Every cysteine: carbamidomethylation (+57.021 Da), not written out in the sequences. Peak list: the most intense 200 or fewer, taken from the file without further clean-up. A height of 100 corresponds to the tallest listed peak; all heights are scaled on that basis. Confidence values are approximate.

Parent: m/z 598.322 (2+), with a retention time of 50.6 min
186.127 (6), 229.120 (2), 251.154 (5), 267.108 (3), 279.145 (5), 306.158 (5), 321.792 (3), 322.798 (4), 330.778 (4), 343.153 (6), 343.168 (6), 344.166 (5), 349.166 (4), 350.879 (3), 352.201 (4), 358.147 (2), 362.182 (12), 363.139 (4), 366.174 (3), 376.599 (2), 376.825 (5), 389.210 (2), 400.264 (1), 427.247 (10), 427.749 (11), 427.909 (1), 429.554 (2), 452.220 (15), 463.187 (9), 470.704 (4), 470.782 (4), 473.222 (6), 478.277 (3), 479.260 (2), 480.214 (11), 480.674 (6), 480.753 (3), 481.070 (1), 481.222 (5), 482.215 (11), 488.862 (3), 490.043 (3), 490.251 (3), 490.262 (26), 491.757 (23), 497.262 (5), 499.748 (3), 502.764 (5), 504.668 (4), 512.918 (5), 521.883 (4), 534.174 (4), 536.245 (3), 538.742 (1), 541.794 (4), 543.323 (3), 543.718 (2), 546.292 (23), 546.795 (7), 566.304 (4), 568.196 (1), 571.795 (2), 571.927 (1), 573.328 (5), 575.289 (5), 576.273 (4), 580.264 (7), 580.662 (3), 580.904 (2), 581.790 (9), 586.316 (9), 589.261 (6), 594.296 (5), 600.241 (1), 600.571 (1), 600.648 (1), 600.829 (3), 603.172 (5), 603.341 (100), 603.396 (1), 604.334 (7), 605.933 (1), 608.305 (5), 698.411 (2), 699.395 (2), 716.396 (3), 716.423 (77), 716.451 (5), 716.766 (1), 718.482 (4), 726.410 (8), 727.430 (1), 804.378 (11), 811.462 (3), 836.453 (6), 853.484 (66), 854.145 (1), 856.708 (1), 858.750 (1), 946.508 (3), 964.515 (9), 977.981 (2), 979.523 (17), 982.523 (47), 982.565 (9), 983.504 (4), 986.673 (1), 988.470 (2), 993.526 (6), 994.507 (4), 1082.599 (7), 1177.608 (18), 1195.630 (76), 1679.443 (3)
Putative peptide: NVEHILDSLR [0.99]
Chemical formula: C51H86N16O17
Theoretical neutral mass: 1194.6357 Da
Bonds covered: 5 of 9
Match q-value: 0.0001
Protein match: NAD kinase 2, mitochondrial (NADK2, A0A3Q1LR42)
Residues: 212-221
Precursor neutral mass: 1194.629 Da
Stretches of unproven order: N1-V2, D7-R10
Peak labels:
186.127: a2
267.108: int EH
343.153: b3
366.174: int VEH
427.247: y7^2
452.220: a4
463.187: b4-NH3
479.260: int VEHI
480.214: b4
490.262: y4
491.757: y8^2
575.289: b5-H2O
576.273: b5-NH3
586.316: y5-NH3
603.341: y5
698.411: y6-H2O
699.395: y6-NH3
716.423: y6
804.378: b7-NH3
836.453: y7-NH3
853.484: y7
964.515: y8-H2O
982.523: y8
1195.630: precursor

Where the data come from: The sample was taken from Bos taurus. Protease: trypsin. Measurements were performed with timsTOF Pro as the instrument.